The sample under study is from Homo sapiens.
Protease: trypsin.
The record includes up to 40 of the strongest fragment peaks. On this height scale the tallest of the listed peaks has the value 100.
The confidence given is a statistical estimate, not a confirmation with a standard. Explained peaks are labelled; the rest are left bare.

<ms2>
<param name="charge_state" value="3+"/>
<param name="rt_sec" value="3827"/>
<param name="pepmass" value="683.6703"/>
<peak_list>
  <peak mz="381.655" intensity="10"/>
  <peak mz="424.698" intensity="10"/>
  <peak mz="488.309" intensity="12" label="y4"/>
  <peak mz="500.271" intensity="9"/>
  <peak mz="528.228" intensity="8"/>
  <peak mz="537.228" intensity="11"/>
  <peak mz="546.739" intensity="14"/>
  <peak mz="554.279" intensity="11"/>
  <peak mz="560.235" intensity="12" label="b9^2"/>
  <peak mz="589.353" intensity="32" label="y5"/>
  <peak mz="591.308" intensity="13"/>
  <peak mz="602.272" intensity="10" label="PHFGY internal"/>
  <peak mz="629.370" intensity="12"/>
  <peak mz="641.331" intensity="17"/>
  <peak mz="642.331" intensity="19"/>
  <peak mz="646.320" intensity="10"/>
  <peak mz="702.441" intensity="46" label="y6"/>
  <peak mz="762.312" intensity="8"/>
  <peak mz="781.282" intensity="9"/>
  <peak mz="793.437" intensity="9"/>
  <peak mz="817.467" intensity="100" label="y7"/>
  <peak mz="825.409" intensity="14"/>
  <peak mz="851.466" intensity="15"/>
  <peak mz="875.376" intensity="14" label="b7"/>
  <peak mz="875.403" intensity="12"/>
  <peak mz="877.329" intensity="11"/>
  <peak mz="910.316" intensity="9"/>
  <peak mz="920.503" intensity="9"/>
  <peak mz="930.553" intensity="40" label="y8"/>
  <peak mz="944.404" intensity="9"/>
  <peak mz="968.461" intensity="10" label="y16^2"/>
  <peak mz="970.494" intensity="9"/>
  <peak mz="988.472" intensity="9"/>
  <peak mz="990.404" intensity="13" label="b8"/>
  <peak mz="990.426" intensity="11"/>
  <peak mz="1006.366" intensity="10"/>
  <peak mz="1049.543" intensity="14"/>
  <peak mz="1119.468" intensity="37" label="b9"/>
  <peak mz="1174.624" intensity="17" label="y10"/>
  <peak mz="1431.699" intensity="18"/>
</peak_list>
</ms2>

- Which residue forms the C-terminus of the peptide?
  K, lysine.

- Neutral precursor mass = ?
  2047.989 Da. Working: subtract the proton mass 1.00728 from the m/z, then multiply by 3.

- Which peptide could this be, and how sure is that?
  1. IPHFGYC[Carbamidomethyl]DEIDLTELVK, probability 99%

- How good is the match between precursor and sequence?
  The theoretical value, m/z 683.6714, yields a relative error of -1.7 ppm.

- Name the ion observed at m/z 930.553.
  What appears at m/z 930.553 is y8, namely the last 8 residues (IDLTELVK), charge 1+.

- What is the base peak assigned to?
  m/z: 817.467 | Ion: y7 | Description: the last 7 residues (DLTELVK), charge 1+

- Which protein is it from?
  Lipoamide acyltransferase component of branched-chain alpha-keto acid dehydrogenase complex, mitochondrial (DBT, P11182), residues 273 to 289.